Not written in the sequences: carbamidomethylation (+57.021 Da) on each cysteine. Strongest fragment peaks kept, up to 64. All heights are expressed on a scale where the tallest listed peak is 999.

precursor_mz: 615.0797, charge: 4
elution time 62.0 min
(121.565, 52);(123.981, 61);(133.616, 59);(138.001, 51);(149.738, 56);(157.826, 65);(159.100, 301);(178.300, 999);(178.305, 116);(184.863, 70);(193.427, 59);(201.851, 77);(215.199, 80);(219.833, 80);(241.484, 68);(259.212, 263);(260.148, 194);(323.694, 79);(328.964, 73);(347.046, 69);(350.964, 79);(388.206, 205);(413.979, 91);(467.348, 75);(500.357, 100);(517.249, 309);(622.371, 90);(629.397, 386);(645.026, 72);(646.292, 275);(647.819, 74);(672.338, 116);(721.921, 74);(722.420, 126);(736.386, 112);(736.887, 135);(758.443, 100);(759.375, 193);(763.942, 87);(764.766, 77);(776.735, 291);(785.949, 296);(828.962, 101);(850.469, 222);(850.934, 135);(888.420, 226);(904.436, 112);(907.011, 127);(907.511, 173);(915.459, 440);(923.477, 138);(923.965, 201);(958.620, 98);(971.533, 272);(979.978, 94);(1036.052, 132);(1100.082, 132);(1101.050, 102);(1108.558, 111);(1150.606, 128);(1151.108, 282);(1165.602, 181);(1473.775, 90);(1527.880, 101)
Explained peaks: y7 (904.436), z1 (159.100), z2 (260.148), z3 (388.206), z4 (517.249), z5 (646.292), z6 (759.375), z7 (888.420), z11^2+ (672.338), z12^2+ (736.386), z14^2+ (850.934), z15^2+ (915.459), z16^2+ (979.978), z19^3+ (776.735), c2 (259.212), c4 (500.357), c5 (629.397), c6 (758.443), c10^2+ (622.371), c12^2+ (721.921), c13^2+ (785.949), c14^2+ (850.469), c15^2+ (907.011), c16^2+ (971.533), c17^2+ (1036.052), c18^2+ (1100.082), c19^2+ (1150.606), c12^2+ M+1 (722.420), z12^2+ M+1 (736.887), c15^2+ M+1 (907.511), c19^2+ M+1 (1151.108)
Best hit: LKQIEEQTKKAQQELEEQTR
How sure: 99%
Elemental formula: C103H177N31O38; Monoisotopic mass: 2456.2871 Da; Error: +1.1 ppm; Share of listed intensity explained: 61%; Backbone bonds with an ion: 16 of 19; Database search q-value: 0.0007; Protein match: Moesin (MSN, P26038); Species: Homo sapiens; Neutral mass: 2456.290 Da; Stretches of unproven order: Q3-I4, Q7-T8, A11-Q12

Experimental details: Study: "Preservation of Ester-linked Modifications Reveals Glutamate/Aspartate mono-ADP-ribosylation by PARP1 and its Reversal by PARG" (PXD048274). The sample was taken from Homo sapiens. The study develops sample preparation that preserves labile ester-linked modifications to detect aspartate/glutamate mono-ADP-ribosylation by PARP1 and its removal by PARG. These runs are mono-ADP-ribose peptide enrichments (AbD43647 antibody) from H2O2-treated HPF1 knockout U2OS cells, prepared as whole cell lysate or nuclear soluble fraction and acquired with HCD- or ETD-based methods. HPF1KO U2OS cells, 2 mM H2O2 10 min; whole cell or nuclear soluble lysate; acidic Arg-C Ultra digestion (pH 5, 3 h); anti-mono-ADPr peptide IP; Orbitrap Fusion Lumos with FAIMS, adenine-ion-triggered HCD or ETD fragmentation. The sample: strain: U2OS; material: cells; genotype: HPF1 knockout; treatment: hydrogen peroxide; dose: 2 mM; time: 10 min; extract: whole cell lysate, mono-ADP-ribose peptide enrichment. Peptides were produced with trypsin as the protease. Fragment spectra were generated by ETD and measured on Orbitrap Fusion Lumos.